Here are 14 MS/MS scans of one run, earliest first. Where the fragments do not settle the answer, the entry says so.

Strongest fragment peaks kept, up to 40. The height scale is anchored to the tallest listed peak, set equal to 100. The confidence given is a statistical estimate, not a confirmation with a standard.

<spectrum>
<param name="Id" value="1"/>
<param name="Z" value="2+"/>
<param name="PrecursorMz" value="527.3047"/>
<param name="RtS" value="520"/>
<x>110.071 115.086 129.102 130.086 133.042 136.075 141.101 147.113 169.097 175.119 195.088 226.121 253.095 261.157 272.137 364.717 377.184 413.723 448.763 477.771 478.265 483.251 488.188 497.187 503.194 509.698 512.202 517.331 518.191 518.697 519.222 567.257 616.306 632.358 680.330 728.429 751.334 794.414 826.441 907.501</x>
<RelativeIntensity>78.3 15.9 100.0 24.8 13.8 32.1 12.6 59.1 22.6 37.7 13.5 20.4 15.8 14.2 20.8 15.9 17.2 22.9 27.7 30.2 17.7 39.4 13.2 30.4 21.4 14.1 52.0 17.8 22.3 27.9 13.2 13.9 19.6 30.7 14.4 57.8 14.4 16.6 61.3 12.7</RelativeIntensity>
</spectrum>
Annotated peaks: {"147.113": "y1 +K", "517.331": "y5", "632.358": "y6 +D", "826.441": "y8 +GH", "413.723": "y8^2", "477.771": "y9^2 +K", "794.414": "b8", "907.501": "b9 +L", "129.102": "y1-H2O", "130.086": "y1-NH3", "110.071": "imm. H"}
Proposed peptide: VKGHDGSLLK
Est. probability: 99%

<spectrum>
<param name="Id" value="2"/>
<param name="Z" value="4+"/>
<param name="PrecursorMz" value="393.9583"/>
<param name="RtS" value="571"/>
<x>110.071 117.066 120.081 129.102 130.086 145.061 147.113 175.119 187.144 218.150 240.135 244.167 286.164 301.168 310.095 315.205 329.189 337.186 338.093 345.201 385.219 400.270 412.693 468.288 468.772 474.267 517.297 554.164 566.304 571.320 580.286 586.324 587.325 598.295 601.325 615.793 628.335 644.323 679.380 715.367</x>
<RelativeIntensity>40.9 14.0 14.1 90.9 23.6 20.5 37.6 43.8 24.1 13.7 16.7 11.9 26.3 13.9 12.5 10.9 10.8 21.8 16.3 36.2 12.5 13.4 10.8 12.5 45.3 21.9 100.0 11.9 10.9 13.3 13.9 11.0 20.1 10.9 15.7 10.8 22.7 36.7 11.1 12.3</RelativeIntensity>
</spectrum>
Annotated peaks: {"147.113": "y1 +K", "218.150": "y2 +A", "644.323": "y6", "615.793": "y11^2", "601.325": "b5", "301.168": "b5^2", "129.102": "y1-H2O", "130.086": "y1-NH3", "187.144": "a2"}
Proposed peptide: TLKEEAEKPEEAAK
Est. probability: 90%

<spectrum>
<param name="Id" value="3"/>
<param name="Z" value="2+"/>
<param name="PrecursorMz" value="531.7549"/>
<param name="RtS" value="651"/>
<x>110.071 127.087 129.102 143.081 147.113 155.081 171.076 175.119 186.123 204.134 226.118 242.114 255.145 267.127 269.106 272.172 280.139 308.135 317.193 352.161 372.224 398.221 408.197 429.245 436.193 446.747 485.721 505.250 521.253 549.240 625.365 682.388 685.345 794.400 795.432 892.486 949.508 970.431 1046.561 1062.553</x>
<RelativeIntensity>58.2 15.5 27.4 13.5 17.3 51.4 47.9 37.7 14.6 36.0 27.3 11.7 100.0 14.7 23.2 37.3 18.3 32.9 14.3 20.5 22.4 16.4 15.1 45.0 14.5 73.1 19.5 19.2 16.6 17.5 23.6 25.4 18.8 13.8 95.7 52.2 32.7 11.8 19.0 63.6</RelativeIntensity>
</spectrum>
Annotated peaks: {"147.113": "y1 +K", "794.400": "y8", "269.106": "b2 +MH", "129.102": "y1-H2O", "280.139": "y6-NH3^2", "110.071": "imm. H"}
Proposed peptide: MHAFSPASSK
Est. probability: 60%

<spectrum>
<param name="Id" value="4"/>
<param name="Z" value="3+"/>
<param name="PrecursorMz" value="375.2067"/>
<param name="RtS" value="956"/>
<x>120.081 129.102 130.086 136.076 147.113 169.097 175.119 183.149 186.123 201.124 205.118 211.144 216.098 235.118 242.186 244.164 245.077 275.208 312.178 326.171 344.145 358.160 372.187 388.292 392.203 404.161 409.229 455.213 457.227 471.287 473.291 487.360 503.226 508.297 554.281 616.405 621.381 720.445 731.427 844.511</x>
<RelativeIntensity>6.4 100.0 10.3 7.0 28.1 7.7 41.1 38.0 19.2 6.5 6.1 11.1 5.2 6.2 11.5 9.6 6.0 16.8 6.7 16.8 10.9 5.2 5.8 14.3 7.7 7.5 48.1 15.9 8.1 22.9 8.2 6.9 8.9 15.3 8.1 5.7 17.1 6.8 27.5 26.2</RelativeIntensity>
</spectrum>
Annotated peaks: {"175.119": "y1 +R", "312.178": "y2 +H", "409.229": "y3 +P", "205.118": "y3^2", "508.297": "y4 +V", "621.381": "y5 +I", "720.445": "y6 +V", "404.161": "b4", "503.226": "b5 +V", "392.203": "y3-NH3", "372.187": "internal GSQV"}
Proposed peptide: MGSQVIVPHR
Est. probability: 99%

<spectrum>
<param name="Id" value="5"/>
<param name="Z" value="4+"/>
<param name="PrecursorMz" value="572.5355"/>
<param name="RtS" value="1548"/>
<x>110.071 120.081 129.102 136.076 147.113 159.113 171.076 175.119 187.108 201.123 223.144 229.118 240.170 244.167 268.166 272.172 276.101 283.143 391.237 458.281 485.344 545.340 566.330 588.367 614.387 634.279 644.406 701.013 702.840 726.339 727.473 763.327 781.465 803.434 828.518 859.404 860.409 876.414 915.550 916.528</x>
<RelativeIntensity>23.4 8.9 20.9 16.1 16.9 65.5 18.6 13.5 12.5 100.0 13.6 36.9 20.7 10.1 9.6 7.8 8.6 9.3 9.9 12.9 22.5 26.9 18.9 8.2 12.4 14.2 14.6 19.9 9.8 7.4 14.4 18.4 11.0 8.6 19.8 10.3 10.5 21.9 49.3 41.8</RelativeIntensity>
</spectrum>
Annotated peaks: {"175.119": "y1 +R", "545.340": "y5", "644.406": "y6 +V", "781.465": "y7 +H", "391.237": "y7^2", "701.013": "y18^3", "187.108": "b2 +SV", "159.113": "a2", "110.071": "imm. H", "136.076": "imm. Y"}
Proposed peptide: SVGC[+57.0215]DRPINYNTEHVGTVLR
Est. probability: 90%

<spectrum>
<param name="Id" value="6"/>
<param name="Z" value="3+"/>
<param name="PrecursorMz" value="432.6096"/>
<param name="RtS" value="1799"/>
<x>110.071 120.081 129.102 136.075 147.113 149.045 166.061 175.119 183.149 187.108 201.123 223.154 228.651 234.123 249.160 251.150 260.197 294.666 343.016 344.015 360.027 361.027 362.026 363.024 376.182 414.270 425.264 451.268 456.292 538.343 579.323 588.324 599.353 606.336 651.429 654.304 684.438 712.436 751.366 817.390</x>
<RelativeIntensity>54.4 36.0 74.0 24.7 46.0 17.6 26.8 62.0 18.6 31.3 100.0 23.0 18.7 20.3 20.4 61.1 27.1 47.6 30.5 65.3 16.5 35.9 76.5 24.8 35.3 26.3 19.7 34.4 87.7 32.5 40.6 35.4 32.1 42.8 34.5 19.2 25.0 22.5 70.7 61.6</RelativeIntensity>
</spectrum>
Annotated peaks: {"175.119": "y1 +R", "456.292": "y4 +PLA", "228.651": "y4^2", "599.353": "b5", "712.436": "b6 +L", "684.438": "a6"}
Proposed peptide: RLESLLKPLAR
Est. probability: 90%

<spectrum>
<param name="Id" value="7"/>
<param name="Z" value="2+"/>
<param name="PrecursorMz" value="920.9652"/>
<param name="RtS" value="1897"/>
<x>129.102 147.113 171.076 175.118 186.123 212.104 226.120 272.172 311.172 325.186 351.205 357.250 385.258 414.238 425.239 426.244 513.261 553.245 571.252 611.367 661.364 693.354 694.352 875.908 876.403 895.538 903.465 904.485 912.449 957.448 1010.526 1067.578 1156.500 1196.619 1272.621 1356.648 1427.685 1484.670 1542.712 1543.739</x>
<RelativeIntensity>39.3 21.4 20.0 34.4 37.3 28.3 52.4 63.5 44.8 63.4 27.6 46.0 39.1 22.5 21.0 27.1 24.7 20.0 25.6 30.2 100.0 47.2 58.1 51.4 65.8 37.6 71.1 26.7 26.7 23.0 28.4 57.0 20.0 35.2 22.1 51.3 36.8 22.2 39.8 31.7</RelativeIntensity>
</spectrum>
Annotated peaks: {"175.118": "y1 +R", "272.172": "y2 +P", "385.258": "y3 +I", "895.538": "y9", "1067.578": "y11 +GD", "1196.619": "y12 +E", "1356.648": "y13 +C[+57.0215]", "1427.685": "y14 +A", "1542.712": "y15 +D", "186.123": "b2 +GK", "414.238": "b4 +LD", "912.449": "parent-NH3^2", "212.104": "internal GGP", "325.186": "internal GGPL"}
Proposed peptide: GKLDAC[+57.0215]EGDSGGPLVIPR
Est. probability: 99%

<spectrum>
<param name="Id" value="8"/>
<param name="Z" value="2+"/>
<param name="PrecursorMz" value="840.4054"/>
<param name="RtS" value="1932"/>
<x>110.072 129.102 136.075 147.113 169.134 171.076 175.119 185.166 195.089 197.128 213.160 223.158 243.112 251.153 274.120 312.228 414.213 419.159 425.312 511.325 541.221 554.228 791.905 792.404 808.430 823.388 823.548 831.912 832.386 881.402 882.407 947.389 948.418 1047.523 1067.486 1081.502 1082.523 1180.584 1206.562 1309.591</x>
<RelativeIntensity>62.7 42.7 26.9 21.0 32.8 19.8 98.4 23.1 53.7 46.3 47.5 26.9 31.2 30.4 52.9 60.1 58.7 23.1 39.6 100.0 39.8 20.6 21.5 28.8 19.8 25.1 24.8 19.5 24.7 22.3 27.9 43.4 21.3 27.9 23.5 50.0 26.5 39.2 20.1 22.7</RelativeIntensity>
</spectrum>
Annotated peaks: {"147.113": "y1 +K", "881.402": "y7", "1081.502": "y9 +TV", "1180.584": "y10 +V", "129.102": "y1-H2O"}
Proposed peptide: SSEPVVTVSVEC[+57.0215]QMK
Est. probability: 90%

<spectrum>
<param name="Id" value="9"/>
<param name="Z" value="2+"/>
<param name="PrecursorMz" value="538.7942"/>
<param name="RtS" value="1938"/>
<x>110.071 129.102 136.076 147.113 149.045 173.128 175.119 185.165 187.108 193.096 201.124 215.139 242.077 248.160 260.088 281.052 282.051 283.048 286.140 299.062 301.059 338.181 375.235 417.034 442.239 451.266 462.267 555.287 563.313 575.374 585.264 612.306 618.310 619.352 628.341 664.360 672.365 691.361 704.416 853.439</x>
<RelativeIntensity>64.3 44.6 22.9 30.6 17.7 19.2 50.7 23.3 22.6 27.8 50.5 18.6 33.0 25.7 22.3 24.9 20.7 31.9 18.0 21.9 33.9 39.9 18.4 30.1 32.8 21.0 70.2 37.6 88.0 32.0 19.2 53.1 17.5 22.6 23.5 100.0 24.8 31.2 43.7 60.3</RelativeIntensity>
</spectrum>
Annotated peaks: {"147.113": "y1 +K", "248.160": "y2 +T", "575.374": "y5 +ITL", "704.416": "y6 +E", "260.088": "b3 +GSD", "129.102": "y1-H2O", "242.077": "b3-H2O"}
Proposed peptide: GSDLEITLTK
Est. probability: 90%
Probable second peptide in the scan: LSHLSVTDVTTSSLR, 3+, precursor 539.29. Ions: y1 175.119, b2 201.124, b3 338.181, y3 375.235, b4 451.266, y4 462.267, y5 563.313, y6 664.360, b8 853.439

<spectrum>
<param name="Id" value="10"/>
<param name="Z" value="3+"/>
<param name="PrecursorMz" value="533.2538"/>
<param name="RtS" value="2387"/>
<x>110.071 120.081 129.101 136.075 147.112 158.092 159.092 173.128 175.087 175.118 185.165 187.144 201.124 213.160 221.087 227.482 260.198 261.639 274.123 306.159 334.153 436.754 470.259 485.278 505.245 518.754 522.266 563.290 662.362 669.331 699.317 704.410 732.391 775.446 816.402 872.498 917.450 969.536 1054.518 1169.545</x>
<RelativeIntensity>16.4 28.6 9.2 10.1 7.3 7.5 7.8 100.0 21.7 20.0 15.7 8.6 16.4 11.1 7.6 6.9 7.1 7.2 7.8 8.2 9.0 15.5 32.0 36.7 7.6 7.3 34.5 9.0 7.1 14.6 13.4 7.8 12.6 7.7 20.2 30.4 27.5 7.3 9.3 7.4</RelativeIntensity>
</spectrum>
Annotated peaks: {"175.118": "y1 +R", "522.266": "y4 +PSY", "261.639": "y4^2", "669.331": "y5 +F", "816.402": "y6 +F", "917.450": "y7 +T", "1054.518": "y8 +H", "1169.545": "y9 +D", "699.317": "y11^2 +PM", "201.124": "b2 +TV", "158.092": "y1-NH3", "505.245": "y4-NH3", "518.754": "y8-H2O^2", "173.128": "a2", "110.071": "imm. H", "120.081": "imm. F", "136.075": "imm. Y"}
Proposed peptide: TVPMDHTFFPSYR
Est. probability: 99%

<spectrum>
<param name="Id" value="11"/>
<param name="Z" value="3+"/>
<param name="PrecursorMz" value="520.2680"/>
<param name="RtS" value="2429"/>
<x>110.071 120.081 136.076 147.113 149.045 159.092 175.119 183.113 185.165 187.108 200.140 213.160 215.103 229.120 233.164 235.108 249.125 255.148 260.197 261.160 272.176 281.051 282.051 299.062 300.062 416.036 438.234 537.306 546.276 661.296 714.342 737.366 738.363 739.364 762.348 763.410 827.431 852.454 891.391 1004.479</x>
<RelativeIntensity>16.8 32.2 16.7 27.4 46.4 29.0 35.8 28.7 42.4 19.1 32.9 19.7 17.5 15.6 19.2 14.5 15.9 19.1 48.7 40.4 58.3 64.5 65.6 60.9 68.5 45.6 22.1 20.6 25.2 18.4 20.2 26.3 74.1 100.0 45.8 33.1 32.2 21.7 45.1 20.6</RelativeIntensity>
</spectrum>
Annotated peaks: {"175.119": "y1 +R", "546.276": "y4 +SHF", "661.296": "y5 +D", "762.348": "y6 +T", "891.391": "y7 +E", "1004.479": "y8 +L", "438.234": "b4-H2O", "537.306": "b5-H2O", "200.140": "a2", "110.071": "imm. H", "120.081": "imm. F"}
Proposed peptide: QVIDVLETDSHFR
Est. probability: 99%

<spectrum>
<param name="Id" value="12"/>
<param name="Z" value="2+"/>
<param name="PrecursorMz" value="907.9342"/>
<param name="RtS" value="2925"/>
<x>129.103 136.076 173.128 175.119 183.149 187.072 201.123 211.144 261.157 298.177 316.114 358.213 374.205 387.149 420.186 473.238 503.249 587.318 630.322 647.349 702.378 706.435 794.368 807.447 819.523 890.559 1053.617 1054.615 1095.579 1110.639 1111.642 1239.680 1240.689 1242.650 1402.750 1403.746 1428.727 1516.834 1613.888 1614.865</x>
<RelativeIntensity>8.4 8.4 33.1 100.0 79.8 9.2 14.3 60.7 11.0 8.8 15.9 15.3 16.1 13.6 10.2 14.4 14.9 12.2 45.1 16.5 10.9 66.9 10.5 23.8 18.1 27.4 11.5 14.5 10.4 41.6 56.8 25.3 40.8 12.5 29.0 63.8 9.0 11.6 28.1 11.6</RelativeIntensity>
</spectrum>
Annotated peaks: {"261.157": "y2 +NK", "1095.579": "y9", "1242.650": "y10 +F", "1428.727": "y11 +W", "187.072": "b2 +DA", "316.114": "b3 +E", "387.149": "b4 +A", "129.103": "y1-H2O"}
Proposed peptide: DAEAWFFSKTEELNK
Est. probability: 90%

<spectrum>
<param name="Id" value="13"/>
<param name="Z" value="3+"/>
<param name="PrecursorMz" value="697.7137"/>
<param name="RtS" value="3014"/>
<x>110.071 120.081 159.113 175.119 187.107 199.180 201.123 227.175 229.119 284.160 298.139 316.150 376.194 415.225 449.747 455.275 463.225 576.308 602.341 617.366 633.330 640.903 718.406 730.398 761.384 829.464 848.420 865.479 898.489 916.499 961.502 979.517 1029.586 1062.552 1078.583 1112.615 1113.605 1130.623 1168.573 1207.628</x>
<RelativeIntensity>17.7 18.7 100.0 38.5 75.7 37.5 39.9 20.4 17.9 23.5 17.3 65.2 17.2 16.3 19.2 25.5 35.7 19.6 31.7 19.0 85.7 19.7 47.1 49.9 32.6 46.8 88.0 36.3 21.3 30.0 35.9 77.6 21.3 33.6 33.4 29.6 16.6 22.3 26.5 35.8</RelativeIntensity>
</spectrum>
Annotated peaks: {"175.119": "y1 +R", "376.194": "y4 +SGG", "463.225": "y5 +S", "576.308": "y6 +L", "633.330": "y7 +G", "761.384": "y8 +Q", "848.420": "y9 +S", "961.502": "y10 +L", "1062.552": "y11 +T", "455.275": "b4", "602.341": "b5 +F", "730.398": "b6 +Q", "829.464": "b7 +V", "916.499": "b8 +S", "1029.586": "b9 +L", "1130.623": "b10 +T", "898.489": "b8-H2O", "449.747": "b8-H2O^2", "1112.615": "b10-H2O", "1113.605": "b10-NH3", "201.123": "internal SL", "120.081": "imm. F"}
Proposed peptide: RGQLFQVSLTLSQGLSSGGR
Est. probability: 99%
Probable second peptide in the scan: SVEVNFTESLLR, 2+, precursor 697.37. Ions: b2 187.107, b3 316.150, y6 718.406, y7 865.479, y8 979.517, y9 1078.583, y10 1207.628

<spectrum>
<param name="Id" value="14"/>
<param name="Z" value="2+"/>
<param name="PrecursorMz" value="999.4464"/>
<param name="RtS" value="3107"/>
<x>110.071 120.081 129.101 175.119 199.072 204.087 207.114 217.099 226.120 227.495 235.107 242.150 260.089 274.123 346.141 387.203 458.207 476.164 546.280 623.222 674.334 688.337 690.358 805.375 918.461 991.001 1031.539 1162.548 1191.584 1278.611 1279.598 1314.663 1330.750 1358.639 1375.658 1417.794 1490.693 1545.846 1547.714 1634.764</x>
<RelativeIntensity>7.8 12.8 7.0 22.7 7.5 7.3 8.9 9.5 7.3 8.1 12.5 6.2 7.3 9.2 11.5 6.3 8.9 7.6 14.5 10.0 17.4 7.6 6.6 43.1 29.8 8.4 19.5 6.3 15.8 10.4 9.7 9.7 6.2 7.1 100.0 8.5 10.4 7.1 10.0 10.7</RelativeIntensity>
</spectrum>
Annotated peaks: {"175.119": "y1 +R", "546.280": "y4 +NWA", "674.334": "y5 +Q", "805.375": "y6 +M", "918.461": "y7 +I", "1031.539": "y8 +L", "1191.584": "y9 +C[+57.0215]", "1278.611": "y10 +S", "1375.658": "y11 +P", "688.337": "y11^2", "1490.693": "y12 +D", "1547.714": "y13 +G", "1634.764": "y14 +S", "235.107": "b2 +FS", "623.222": "b6", "1358.639": "y11-NH3", "217.099": "b2-H2O", "346.141": "b3-H2O", "207.114": "a2", "260.089": "internal SGD", "274.123": "internal C[+57.0215]L", "387.203": "internal C[+57.0215]LI", "458.207": "internal PSC[+57.0215]L", "120.081": "imm. F"}
Proposed peptide: FSESGDPSC[+57.0215]LIMQNWAR
Est. probability: 99%

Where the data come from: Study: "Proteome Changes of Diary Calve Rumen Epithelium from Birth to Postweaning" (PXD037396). The sample was obtained from Bos taurus. The study follows how the rumen epithelium of dairy calves changes in protein make-up from birth to after weaning. Male Holstein calves were sampled at day 0, 30, 60 and 90 of age, five per age. Their rumen epithelium was profiled by label-free shotgun proteomics. The sample: strain: Holstein; material: rumen epithelium. Enzyme: trypsin. Instrument used: Q Exactive HF. Fragmentation used: HCD.